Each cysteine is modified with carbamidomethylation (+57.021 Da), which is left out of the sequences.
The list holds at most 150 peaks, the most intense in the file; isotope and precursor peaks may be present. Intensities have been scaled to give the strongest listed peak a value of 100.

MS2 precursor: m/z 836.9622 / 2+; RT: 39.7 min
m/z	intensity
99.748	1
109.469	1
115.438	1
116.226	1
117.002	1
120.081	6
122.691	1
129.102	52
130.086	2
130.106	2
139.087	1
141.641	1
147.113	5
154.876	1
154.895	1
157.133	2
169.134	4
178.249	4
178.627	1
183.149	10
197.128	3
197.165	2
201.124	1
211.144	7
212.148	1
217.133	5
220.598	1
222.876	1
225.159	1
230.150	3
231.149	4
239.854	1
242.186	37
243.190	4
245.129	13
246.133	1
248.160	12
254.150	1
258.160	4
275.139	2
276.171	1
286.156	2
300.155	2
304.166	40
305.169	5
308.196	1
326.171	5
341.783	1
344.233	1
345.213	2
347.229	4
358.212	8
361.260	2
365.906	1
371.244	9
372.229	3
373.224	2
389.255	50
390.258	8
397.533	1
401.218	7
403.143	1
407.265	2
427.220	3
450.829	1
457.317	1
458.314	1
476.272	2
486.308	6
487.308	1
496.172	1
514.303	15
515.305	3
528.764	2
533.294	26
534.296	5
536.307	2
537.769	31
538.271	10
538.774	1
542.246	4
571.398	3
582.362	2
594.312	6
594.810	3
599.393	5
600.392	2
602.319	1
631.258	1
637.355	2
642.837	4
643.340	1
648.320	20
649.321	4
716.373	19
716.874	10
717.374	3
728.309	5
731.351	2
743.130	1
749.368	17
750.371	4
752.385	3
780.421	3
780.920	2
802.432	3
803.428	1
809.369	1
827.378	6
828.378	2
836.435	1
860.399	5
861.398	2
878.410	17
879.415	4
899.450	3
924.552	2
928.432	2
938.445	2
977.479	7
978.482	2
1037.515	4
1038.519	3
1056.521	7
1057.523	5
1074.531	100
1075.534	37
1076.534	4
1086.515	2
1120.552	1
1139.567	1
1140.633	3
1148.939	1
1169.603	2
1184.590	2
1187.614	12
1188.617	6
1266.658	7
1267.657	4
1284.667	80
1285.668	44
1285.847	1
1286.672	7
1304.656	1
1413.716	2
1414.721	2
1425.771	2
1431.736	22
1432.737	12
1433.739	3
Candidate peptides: {"IKFPLPVETN(+0.98)GEVTK": "99%"}
Molecular formula: C77H125N17O24
Calculated mass: 1671.9083 Da
Mass error: +0.9 ppm
Share of listed intensity explained: 84%
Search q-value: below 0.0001
Peak assignments: [(147.113, "y1+"), (248.160, "y2+"), (347.229, "y3+"), (476.272, "y4+"), (533.294, "y5+"), (648.320, "y6+"), (749.368, "y7+"), (878.410, "y8+"), (977.479, "y9+"), (1074.531, "y10+"), (537.769, "y10++"), (1187.614, "y11+"), (594.312, "y11++"), (1284.667, "y12+"), (642.837, "y12++"), (1431.736, "y13+"), (716.373, "y13++"), (780.421, "y14++"), (242.186, "b2+"), (389.255, "b3+"), (486.308, "b4+"), (599.393, "b5+"), (924.552, "b8+"), (1140.633, "b10+"), (1425.771, "b13+"), (129.102, "y1-H2O+"), (130.086, "y1-NH3+"), (230.150, "y2-H2O+"), (731.351, "y7-H2O+"), (860.399, "y8-H2O+"), (1056.521, "y10-H2O+"), (528.764, "y10-H2O++"), (1169.603, "y11-H2O+"), (1266.658, "y12-H2O+"), (1413.716, "y13-H2O+"), (225.159, "b2-NH3+"), (371.244, "b3-H2O+"), (372.229, "b3-NH3+"), (582.362, "b5-NH3+"), (361.260, "a3+"), (458.314, "a4+"), (571.398, "a5+"), (169.134, "PV-CO internal"), (183.149, "PL-CO internal"), (197.128, "PV internal"), (201.124, "VT internal"), (211.144, "PL internal"), (217.133, "FP-CO internal"), (245.129, "FP internal"), (276.171, "KF internal"), (308.196, "PLP internal"), (326.171, "PVE internal"), (358.212, "FPL internal"), (373.224, "KFP internal"), (403.143, "ETN(+0.98)G internal"), (407.265, "PLPV internal"), (427.220, "PVET internal"), (536.307, "PLPVE internal"), (542.246, "PVETN(+0.98) internal"), (637.355, "PLPVET internal"), (120.081, "immonium F"), (130.106, "y1-H2O+ 13C"), (212.148, "PL internal 13C"), (243.190, "b2+ 13C"), (246.133, "FP internal 13C"), (390.258, "b3+ 13C"), (487.308, "b4+ 13C"), (534.296, "y5+ 13C"), (538.271, "y10++ 13C"), (538.774, "y10++ 13C2"), (594.810, "y11++ 13C"), (600.392, "b5+ 13C"), (643.340, "y12++ 13C"), (649.321, "y6+ 13C"), (716.874, "y13++ 13C"), (717.374, "y13++ 13C2"), (750.371, "y7+ 13C"), (780.920, "y14++ 13C"), (861.398, "y8-H2O+ 13C"), (879.415, "y8+ 13C"), (978.482, "y9+ 13C"), (1057.523, "y10-H2O+ 13C"), (1075.534, "y10+ 13C"), (1076.534, "y10+ 13C2"), (1188.617, "y11+ 13C"), (1267.657, "y12-H2O+ 13C"), (1285.668, "y12+ 13C"), (1286.672, "y12+ 13C2"), (1414.721, "y13-H2O+ 13C"), (1432.737, "y13+ 13C"), (1433.739, "y13+ 13C2")]

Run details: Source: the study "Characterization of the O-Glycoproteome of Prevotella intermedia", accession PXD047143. Derived from Prevotella intermedia ATCC 25611 = DSM 20706. Sample details: strain: ATCC 25611. Protease for the digest: trypsin. Note that the instrument was Orbitrap Fusion Lumos.